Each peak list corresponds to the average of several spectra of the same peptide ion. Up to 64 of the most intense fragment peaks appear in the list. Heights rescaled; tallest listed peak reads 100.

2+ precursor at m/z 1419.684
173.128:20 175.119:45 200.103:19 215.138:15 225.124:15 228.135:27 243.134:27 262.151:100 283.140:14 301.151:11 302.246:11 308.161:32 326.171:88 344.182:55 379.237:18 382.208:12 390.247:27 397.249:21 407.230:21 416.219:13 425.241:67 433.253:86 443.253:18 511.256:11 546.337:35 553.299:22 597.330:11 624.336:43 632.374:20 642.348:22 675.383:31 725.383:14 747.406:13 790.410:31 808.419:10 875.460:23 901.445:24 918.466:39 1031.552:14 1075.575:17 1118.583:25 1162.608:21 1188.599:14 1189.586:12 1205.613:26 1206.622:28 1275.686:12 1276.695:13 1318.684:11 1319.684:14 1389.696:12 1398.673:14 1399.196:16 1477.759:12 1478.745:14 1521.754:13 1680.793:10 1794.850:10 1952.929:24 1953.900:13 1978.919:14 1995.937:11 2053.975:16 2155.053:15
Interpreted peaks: 175.12: y1 +R, 262.15: y2 +S, 433.25: y3 +K[Carbamyl], 546.34: y4 +I, 675.38: y5 +E, 790.41: y6 +D, 918.47: y7 +Q, 1031.55: y8 +I, 1118.58: y9 +S, 1205.61: y10 +S, 243.13: b2 +EL, 344.18: b3 +T, 443.25: b4 +V, 642.35: b6 +QA, 1188.60: y10-NH3, 225.12: b2-H2O, 326.17: b3-H2O, 425.24: b4-H2O, 553.30: b5-H2O, 624.34: b6-H2O, 725.38: b7-H2O, 215.14: a2, 200.10: internal QA, 228.14: internal VQ, 283.14: internal QAT-H2O, 301.15: internal QAT, 416.22: internal SSIQ, 1189.59: y10-NH3 13C, 1206.62: y10 13C
Peptide: ELTVQATTGTNSDSDLSSIQDEIK[Carbamyl]SR
Certainty: almost certain
Alternative assignments: none in contention
Mods: carbamylation on K24 | Elemental formula: C114H192N34O50 | Calculated monoisotopic mass: 2837.3527 Da | Share of listed intensity explained: 63%

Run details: The origin of the sample is Escherichia coli. Method used for fragmentation: HCD.